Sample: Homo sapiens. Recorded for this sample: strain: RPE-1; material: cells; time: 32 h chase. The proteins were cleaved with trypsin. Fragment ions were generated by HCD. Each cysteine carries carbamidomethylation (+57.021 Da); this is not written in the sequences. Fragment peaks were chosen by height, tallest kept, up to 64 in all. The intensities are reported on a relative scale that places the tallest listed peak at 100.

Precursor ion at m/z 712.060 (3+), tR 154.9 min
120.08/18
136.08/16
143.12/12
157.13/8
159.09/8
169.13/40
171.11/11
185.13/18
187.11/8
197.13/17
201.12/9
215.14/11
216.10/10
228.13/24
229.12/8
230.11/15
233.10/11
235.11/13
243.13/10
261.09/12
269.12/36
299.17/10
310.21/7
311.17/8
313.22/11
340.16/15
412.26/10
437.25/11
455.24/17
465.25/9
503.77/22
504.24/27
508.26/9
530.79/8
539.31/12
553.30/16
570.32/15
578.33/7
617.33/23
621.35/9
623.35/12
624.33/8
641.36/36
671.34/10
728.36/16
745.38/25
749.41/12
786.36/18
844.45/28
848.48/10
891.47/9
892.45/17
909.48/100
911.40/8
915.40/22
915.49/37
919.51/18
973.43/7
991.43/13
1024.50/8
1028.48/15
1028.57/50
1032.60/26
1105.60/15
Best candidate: LGGLTQAPGNPVLAVQINQDK isolated at M+1
Confidence in the match: 90%
Chemical formula: C93H157N27O30
Bonds covered: 11 of 20
Order not fixed by the main ion series: L1-G2, L4-Q6, P8-N10, P11-V12, N18-K21
Assignments:
120.08/18 (?)
136.08/16 (?)
143.12/12 (a2+)
157.13/8 (LA-CO internal)
159.09/8 (?)
169.13/40 (PV-CO internal)
171.11/11 (b2+)
185.13/18 (LA internal)
187.11/8 (?)
197.13/17 (PV internal)
201.12/9 (?)
215.14/11 (LT internal)
216.10/10 (?)
228.13/24 (b3+)
229.12/8 (?)
230.11/15 (TQ internal)
233.10/11 (?)
235.11/13 (?)
243.13/10 (?)
261.09/12 (?)
269.12/36 (PGN internal)
299.17/10 (AVQ internal)
310.21/7 (PVL internal)
311.17/8 (NPV internal)
313.22/11 (?)
340.16/15 (APGN internal)
412.26/10 (LAVQ internal)
437.25/11 (?)
455.24/17 (?)
465.25/9 (PGNPV internal)
503.77/22 (?)
504.24/27 (y4+)
508.26/9 (?)
530.79/8 (?)
539.31/12 (?)
553.30/16 (b6-NH3+)
570.32/15 (b6+)
578.33/7 (PGNPVL internal)
617.33/23 (y5+)
621.35/9 (?)
623.35/12 (b7-H2O+)
624.33/8 (b7-NH3+)
641.36/36 (b7+)
671.34/10 (?)
728.36/16 (y6-NH3+)
745.38/25 (y6+)
749.41/12 (?)
786.36/18 (?)
844.45/28 (y7+)
848.48/10 (?)
891.47/9 (b10-H2O+)
892.45/17 (b10-NH3+)
909.48/100 (b10+)
911.40/8 (?)
915.40/22 (?)
915.49/37 (y8+)
919.51/18 (?)
973.43/7 (?)
991.43/13 (?)
1024.50/8 (?)
1028.48/15 (?)
1028.57/50 (y9+)
1032.60/26 (?)
1105.60/15 (b12+)